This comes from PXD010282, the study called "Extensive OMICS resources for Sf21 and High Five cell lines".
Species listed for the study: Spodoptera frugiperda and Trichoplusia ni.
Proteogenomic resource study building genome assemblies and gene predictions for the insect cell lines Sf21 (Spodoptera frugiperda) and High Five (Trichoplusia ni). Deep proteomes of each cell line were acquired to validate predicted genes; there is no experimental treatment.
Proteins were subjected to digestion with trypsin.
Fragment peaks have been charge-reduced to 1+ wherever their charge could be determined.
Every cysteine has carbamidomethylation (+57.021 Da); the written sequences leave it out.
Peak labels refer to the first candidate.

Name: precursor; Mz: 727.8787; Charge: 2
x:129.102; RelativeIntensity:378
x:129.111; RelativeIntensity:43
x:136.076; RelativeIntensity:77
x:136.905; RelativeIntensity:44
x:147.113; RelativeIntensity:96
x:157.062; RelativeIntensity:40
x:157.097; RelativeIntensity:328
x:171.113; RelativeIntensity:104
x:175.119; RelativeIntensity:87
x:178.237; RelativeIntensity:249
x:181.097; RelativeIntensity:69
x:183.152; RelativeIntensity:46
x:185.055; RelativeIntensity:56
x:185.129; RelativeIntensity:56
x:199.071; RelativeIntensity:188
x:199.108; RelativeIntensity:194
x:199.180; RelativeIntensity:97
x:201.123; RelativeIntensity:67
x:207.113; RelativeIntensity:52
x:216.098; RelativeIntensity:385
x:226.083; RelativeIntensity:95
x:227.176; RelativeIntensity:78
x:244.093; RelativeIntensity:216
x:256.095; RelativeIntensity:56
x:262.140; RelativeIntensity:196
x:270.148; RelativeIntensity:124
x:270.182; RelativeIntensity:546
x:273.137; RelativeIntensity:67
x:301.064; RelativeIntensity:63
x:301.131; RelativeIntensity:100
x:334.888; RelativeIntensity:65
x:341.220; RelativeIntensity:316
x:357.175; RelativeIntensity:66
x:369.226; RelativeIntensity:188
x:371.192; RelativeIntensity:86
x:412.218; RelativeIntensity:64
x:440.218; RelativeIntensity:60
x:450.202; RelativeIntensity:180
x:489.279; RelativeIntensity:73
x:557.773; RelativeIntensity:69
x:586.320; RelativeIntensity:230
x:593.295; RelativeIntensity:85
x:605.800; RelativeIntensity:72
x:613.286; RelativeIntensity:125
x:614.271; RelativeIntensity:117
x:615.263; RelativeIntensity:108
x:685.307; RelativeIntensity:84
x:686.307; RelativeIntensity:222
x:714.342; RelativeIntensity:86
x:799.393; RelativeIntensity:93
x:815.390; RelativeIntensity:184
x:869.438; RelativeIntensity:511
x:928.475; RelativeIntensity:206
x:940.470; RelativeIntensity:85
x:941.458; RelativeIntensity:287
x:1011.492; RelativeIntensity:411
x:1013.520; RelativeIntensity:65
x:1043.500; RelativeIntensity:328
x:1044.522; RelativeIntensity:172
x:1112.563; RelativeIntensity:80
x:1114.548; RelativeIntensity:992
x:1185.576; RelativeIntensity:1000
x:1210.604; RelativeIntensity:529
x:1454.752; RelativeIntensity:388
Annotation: 147.11 y(1) +K, 714.34 y(6), 815.39 y(7) +T, 928.48 y(8) +L, 1043.50 y(9) +D, 1114.55 y(10) +A, 557.77 y(10)^2+, 1185.58 y(11) +A, 593.30 y(11)^2+, 157.10 b(1) +(+43.01)-L, 270.18 b(2) +I, 341.22 b(3) +A, 129.10 a(1), 1454.75 precursor, 185.13 IA internal, 371.19 IAAD internal
Call: (+43.01)-LIAADLTTHEAEK
Confidence in the match: moderate, 65%
Neutral mass: 1453.743 Da